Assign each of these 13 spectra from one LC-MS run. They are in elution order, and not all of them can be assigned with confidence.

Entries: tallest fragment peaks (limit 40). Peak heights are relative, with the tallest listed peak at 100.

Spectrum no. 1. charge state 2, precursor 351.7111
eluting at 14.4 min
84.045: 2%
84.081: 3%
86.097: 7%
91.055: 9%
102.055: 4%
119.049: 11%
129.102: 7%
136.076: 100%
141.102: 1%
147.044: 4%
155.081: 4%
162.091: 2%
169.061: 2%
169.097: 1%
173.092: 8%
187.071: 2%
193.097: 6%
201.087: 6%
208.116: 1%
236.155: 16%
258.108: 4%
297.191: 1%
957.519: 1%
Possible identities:
1. LSGAINK (45%)
Precursor neutral mass: 701.408 Da
Fragment ions:
84.045: 2% <?>
84.081: 3% <imm. K-NH3>
86.097: 7% <imm. L/I>
91.055: 9% <?>
102.055: 4% <?>
119.049: 11% <?>
129.102: 7% <y1-H2O>
136.076: 100% <?>
141.102: 1% <?>
147.044: 4% <?>
155.081: 4% <?>
162.091: 2% <?>
169.061: 2% <?>
169.097: 1% <?>
173.092: 8% <?>
187.071: 2% <?>
193.097: 6% <?>
201.087: 6% <?>
208.116: 1% <?>
236.155: 16% <?>
258.108: 4% <?>
297.191: 1% <?>
957.519: 1% <?>

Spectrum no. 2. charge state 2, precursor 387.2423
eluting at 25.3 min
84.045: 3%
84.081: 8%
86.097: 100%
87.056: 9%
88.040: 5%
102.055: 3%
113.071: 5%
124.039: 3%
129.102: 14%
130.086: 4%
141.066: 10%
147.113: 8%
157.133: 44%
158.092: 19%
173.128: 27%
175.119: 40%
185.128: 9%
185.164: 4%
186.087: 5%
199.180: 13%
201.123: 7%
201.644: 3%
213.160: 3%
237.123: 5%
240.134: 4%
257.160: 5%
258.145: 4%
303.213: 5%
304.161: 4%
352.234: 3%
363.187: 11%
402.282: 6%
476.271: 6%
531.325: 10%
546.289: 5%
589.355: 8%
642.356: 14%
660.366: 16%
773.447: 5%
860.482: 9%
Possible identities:
1. AIILSEK (75%)
Precursor neutral mass: 772.470 Da
Fragment ions:
84.045: 3% <imm. E-H2O>
84.081: 8% <imm. K-NH3>
86.097: 100% <imm. L/I>
87.056: 9% <?>
88.040: 5% <?>
102.055: 3% <imm. E>
113.071: 5% <?>
124.039: 3% <?>
129.102: 14% <y1-H2O>
130.086: 4% <y1-NH3>
141.066: 10% <?>
147.113: 8% <y1>
157.133: 44% <a2>
158.092: 19% <?>
173.128: 27% <int(LS-CO)>
175.119: 40% <?>
185.128: 9% <b2>
185.164: 4% <?>
186.087: 5% <?>
199.180: 13% <?>
201.123: 7% <int(LS)>
201.644: 3% <?>
213.160: 3% <?>
237.123: 5% <?>
240.134: 4% <?>
257.160: 5% <?>
258.145: 4% <y2-H2O>
303.213: 5% <?>
304.161: 4% <?>
352.234: 3% <?>
363.187: 11% <y3>
402.282: 6% <?>
476.271: 6% <y4>
531.325: 10% <?>
546.289: 5% <?>
589.355: 8% <y5>
642.356: 14% <?>
660.366: 16% <?>
773.447: 5% <?>
860.482: 9% <?>
Further peaks fit a co-eluting peptide: NAISLEEVKR [z=3] - y1 175.119, b2 186.087, y2 303.213, y3 402.282, y4 531.325, y5 660.366, y6 773.447, y7 860.482

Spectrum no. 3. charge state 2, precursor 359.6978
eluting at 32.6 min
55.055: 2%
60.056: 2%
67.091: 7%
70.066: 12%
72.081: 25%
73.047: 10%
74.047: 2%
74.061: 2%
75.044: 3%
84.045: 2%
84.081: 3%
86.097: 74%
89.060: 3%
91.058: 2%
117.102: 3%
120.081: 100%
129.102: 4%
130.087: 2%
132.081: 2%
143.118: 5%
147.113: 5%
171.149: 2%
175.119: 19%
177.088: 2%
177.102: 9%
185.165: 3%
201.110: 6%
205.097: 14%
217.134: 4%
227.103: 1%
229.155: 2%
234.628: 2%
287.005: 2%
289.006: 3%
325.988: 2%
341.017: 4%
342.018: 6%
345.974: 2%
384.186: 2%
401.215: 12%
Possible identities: none found
Precursor neutral mass: 717.381 Da

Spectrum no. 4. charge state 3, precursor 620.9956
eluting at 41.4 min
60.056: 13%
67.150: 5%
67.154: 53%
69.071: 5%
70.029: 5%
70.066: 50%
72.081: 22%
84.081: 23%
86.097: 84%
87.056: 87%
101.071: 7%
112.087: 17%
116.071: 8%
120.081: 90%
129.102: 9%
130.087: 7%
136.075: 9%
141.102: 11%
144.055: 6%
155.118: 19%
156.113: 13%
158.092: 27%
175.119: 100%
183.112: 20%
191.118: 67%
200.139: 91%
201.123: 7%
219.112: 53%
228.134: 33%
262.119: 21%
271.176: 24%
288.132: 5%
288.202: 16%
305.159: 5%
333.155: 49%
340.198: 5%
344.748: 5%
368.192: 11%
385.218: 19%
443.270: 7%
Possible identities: not identified
Precursor neutral mass: 1859.965 Da

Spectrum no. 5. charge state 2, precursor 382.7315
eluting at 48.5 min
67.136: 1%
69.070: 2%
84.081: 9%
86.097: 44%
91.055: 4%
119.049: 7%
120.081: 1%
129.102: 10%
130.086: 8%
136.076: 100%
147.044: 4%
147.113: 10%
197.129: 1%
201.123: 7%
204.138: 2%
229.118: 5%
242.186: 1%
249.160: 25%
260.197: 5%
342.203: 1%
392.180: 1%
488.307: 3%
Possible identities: unknown
Precursor neutral mass: 763.448 Da

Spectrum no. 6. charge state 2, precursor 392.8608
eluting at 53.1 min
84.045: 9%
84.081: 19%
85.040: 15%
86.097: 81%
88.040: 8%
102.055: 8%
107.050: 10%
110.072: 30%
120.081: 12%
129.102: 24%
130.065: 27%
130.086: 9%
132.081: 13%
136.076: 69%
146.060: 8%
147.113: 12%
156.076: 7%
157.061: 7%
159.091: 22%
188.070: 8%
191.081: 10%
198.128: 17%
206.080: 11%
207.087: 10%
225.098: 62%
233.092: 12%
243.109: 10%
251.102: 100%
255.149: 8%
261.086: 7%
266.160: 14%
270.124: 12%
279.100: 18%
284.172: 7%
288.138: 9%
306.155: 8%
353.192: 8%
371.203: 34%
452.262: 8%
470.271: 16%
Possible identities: no confident match
Precursor neutral mass: 783.707 Da

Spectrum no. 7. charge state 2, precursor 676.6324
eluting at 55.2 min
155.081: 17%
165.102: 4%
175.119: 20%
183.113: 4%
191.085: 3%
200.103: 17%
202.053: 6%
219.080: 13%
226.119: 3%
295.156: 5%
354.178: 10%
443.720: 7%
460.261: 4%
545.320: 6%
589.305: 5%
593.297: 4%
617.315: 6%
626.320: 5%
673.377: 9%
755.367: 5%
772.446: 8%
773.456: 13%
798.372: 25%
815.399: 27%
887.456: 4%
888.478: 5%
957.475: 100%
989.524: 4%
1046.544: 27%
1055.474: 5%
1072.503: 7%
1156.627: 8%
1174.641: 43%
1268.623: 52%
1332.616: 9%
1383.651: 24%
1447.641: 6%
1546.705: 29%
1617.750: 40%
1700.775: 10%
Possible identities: unidentified
Precursor neutral mass: 1351.250 Da
Seems to contain ions of: GAAM[Oxidation]AYDM[Oxidation]IDAAPEERER [z=3] - y1 175.119, b3 200.103, y3 460.261, y4 589.305, y6 815.399, y8 957.475, y9 1072.503, y11 1332.616, y12 1447.641

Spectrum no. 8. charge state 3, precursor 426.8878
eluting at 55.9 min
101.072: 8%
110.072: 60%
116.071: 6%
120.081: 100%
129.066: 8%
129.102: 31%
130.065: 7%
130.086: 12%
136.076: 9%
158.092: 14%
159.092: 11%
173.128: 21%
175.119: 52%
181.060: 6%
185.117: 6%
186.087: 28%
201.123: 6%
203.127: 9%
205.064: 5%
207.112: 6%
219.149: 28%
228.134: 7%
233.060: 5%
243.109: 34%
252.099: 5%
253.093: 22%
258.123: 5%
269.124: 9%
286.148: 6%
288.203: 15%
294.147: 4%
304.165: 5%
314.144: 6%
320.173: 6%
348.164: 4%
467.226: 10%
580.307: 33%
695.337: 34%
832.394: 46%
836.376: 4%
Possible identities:
1. VFSIHDIYER (98%)
Precursor error: +0.9 ppm; Protein's organism: Priestia megaterium; Precursor neutral mass: 1277.642 Da
Fragment ions:
101.072: 8% <?>
110.072: 60% <imm. H>
116.071: 6% <?>
120.081: 100% <imm. F>
129.066: 8% <?>
129.102: 31% <?>
130.065: 7% <?>
130.086: 12% <?>
136.076: 9% <imm. Y>
158.092: 14% <y1-NH3>
159.092: 11% <?>
173.128: 21% <int(SI-CO)>
175.119: 52% <y1>
181.060: 6% <?>
185.117: 6% <?>
186.087: 28% <?>
201.123: 6% <int(SI)>
203.127: 9% <?>
205.064: 5% <?>
207.112: 6% <?>
219.149: 28% <a2>
228.134: 7% <?>
233.060: 5% <?>
243.109: 34% <?>
252.099: 5% <?>
253.093: 22% <int(HD)>
258.123: 5% <?>
269.124: 9% <?>
286.148: 6% <y2-H2O>
288.203: 15% <?>
294.147: 4% <?>
304.165: 5% <y2>
314.144: 6% <?>
320.173: 6% <?>
348.164: 4% <?>
467.226: 10% <y3>
580.307: 33% <y4>
695.337: 34% <y5>
832.394: 46% <y6>
836.376: 4% <?>

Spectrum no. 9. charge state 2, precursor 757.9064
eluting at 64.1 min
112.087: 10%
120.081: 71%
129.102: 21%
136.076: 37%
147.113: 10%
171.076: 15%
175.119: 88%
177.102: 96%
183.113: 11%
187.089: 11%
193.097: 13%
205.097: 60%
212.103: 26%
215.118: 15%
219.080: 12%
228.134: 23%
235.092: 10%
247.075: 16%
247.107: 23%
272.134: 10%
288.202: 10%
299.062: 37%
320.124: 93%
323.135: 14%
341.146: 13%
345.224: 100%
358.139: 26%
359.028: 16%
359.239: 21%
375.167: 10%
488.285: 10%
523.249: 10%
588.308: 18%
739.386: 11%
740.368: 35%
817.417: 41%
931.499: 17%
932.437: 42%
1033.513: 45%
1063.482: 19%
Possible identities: none found
Precursor neutral mass: 1513.798 Da

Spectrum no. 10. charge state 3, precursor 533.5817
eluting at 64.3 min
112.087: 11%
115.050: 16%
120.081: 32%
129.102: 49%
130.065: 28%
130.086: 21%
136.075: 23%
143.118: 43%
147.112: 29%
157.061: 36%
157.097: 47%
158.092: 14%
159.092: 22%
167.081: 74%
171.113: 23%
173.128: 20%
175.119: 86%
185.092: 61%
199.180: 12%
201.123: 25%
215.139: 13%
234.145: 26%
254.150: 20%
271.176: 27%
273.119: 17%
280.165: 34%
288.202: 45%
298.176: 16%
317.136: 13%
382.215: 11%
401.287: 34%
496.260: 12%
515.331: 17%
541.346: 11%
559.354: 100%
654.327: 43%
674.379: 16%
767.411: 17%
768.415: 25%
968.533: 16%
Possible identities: no peptide assigned
Precursor neutral mass: 1597.723 Da

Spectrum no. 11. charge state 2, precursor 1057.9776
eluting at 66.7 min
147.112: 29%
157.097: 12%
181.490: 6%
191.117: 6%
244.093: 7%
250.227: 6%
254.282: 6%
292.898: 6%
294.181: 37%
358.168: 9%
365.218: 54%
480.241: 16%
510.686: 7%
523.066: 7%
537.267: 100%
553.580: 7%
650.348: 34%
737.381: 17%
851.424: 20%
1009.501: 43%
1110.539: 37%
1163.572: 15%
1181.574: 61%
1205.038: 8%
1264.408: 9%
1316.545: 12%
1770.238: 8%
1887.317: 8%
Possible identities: no confident match
Precursor neutral mass: 2113.941 Da

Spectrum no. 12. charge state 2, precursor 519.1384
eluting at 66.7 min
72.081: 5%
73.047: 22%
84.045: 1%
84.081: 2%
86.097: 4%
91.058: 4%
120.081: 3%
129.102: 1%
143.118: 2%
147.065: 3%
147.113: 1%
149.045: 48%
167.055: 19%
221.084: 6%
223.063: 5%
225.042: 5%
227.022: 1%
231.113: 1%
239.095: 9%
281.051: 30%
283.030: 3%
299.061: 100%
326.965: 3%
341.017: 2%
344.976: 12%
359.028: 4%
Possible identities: unassigned
Precursor neutral mass: 1036.262 Da

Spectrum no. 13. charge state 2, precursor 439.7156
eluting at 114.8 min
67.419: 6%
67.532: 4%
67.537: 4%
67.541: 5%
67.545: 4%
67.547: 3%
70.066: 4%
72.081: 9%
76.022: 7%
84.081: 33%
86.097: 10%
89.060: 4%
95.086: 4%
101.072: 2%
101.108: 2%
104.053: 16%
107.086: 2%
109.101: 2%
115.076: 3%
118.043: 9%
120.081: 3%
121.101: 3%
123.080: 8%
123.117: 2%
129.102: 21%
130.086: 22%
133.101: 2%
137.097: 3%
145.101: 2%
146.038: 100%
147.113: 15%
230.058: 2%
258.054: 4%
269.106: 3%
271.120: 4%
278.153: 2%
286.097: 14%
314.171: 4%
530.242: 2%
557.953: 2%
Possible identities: no reliable match
Precursor neutral mass: 877.417 Da

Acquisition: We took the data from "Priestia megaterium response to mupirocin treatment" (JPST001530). The material is from Priestia megaterium NBRC 15308 = ATCC 14581. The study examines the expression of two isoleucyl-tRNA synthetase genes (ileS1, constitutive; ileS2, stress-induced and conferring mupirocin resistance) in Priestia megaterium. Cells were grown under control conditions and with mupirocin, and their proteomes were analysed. Recorded for this sample: strain: NBRC 15308 (ATCC 14581). Protein digestion was performed with trypsin. MS/MS acquired on Q Exactive.